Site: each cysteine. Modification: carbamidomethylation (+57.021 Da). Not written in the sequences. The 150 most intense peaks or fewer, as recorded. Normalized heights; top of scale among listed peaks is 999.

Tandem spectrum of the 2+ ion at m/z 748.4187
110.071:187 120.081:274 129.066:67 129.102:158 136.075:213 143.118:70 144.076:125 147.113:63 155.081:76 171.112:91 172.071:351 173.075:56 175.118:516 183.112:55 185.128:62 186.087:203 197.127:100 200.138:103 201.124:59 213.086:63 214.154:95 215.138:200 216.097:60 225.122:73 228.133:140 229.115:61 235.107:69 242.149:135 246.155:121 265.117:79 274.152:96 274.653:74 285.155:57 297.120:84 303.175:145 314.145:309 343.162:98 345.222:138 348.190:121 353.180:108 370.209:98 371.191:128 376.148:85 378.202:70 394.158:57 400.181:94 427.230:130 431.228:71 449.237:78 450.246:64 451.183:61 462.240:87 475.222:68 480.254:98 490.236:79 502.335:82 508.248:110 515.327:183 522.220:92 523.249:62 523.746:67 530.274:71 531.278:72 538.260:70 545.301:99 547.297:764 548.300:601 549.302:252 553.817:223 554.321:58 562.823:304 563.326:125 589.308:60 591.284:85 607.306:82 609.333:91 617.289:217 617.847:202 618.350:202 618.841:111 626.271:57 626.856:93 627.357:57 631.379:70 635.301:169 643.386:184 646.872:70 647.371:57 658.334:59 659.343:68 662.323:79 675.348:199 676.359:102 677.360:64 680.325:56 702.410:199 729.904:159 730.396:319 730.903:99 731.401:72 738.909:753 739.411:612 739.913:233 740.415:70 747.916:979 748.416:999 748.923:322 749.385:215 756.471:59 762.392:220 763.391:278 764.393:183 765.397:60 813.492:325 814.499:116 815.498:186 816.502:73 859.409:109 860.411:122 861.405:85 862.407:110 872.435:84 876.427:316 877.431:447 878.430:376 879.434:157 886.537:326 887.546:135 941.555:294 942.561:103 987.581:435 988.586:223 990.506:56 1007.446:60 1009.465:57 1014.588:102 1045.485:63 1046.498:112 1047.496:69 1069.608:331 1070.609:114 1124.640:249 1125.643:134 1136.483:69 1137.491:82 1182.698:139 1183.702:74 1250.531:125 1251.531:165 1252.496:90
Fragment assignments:
m/z 175.118: y1
m/z 186.087: b2
m/z 246.155: y2
m/z 297.120: b3-NH3
m/z 314.145: b3
m/z 345.222: y3
m/z 427.230: b4
m/z 515.327: y5
m/z 538.260: b5-NH3
m/z 643.386: y6
m/z 748.416: p^2+
m/z 748.923: p^2+ isotope
m/z 756.471: y7
m/z 813.492: y8
m/z 814.499: y8 isotope
m/z 941.555: y9
m/z 942.561: y9 isotope
m/z 1069.608: y10
m/z 1070.609: y10 isotope
m/z 1182.698: y11
m/z 1183.702: y11 isotope
Sequences that fit:
#1 GQQLQQGIQGLVAR | high
Modifications: none
Chemical formula: C63H110N22O20
Precursor mass error: -2.6 ppm
Explained intensity: 20%
Bonds covered: 11 of 13
Residues whose order the peaks leave open: G1-Q2, G10-L11
Probable co-eluting peptide: EIQHTALAETLLR, charge 2, m/z 747.92; its peaks: b3 371.191, y4 502.335, b4 508.248, y5 631.379, y6 702.410, y7 815.498, y8 886.537, y9 987.581, y10 1124.640

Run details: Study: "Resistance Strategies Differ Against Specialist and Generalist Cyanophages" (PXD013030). Experimental condition: organism: Synechococcus; treatment: cyanophage infection. Digestion: trypsin. Spectra from Q Exactive, fragmentation method HCD.